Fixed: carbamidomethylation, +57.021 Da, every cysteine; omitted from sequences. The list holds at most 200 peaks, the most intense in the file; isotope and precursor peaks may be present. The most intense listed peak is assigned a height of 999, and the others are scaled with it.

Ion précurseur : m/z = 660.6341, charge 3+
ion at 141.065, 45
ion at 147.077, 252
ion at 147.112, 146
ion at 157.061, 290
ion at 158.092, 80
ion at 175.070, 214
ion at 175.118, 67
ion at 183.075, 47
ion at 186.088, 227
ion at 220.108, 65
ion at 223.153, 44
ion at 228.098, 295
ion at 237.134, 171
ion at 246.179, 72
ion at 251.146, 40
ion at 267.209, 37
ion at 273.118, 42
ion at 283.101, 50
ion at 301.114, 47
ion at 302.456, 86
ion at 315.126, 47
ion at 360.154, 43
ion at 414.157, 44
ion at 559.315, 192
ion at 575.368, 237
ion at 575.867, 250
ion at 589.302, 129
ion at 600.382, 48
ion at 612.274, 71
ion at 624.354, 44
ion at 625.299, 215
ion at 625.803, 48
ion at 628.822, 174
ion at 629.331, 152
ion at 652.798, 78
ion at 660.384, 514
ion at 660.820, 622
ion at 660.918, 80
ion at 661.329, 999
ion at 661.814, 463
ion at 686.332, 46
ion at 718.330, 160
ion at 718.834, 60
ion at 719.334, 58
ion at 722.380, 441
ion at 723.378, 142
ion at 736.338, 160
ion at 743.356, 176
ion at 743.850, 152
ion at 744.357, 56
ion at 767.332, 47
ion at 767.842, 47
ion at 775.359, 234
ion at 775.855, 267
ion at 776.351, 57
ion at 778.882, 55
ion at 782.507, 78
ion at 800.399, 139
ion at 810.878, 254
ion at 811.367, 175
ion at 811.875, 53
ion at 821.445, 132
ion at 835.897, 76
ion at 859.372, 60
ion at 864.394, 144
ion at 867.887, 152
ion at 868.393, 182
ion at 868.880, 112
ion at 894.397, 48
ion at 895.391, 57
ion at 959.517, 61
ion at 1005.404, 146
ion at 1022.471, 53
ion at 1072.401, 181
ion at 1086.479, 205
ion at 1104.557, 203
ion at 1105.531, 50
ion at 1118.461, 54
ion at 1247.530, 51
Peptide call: SSANANDAGSM[Oxidation]HVYGQQVK (99%)
Modified residues: oxidation on M11 | Bond coverage: 12 of 18 | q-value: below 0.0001 | Observed mass: 1978.880 Da | Order not fixed by the main ion series: D7-A8, G9-S10, M11-H12, G15-Q17
Fragment assignments:
m/z 147.077: a2
m/z 147.112: y1
m/z 157.061: b2-H2O
m/z 158.092: internal AN-CO
m/z 175.070: b2
m/z 186.088: internal AN
m/z 228.098: b3-H2O
m/z 237.134: internal HV
m/z 246.179: y2
m/z 273.118: internal SAN
m/z 301.114: internal AND
m/z 360.154: b4
m/z 414.157: b5-NH3
m/z 559.315: y5
m/z 625.299: y11²⁺
m/z 625.803: y11²⁺ iso1
m/z 686.332: y13-CH4SO²⁺
m/z 718.330: y13²⁺
m/z 718.834: y13²⁺ iso1
m/z 719.334: y13²⁺ iso2
m/z 722.380: y6
m/z 723.378: y6 iso1
m/z 743.356: y14-CH4SO²⁺
m/z 775.359: y14²⁺
m/z 775.855: y14²⁺ iso1
m/z 776.351: y14²⁺ iso2
m/z 810.878: y15²⁺
m/z 821.445: y7
m/z 835.897: y16-CH4SO²⁺
m/z 859.372: y16-NH3²⁺
m/z 867.887: y16²⁺
m/z 868.393: y16²⁺ iso1
m/z 894.397: y17-H2O²⁺
m/z 1105.531: y9

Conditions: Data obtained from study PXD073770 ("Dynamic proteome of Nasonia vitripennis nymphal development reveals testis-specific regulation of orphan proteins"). Source species: Nasonia vitripennis. Proteolysis: trypsin. Acquisition instrument: Q Exactive HF.